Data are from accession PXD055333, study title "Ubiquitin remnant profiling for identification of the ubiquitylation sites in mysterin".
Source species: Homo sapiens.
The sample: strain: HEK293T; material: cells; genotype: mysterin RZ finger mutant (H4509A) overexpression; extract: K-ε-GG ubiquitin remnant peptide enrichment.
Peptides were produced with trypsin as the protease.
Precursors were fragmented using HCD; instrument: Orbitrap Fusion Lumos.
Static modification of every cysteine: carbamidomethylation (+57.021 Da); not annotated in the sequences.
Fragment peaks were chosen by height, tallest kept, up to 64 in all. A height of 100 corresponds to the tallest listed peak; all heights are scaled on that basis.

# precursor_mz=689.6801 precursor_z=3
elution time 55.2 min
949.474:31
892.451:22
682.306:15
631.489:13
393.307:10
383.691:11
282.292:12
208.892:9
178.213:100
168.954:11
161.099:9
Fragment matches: 949.474 y8, 892.451 y7, 682.306 y5
Shortlist: {"QK[GG]NAYIGTQGPLENTYR": 0.60}
Measured neutral mass: 2066.018 Da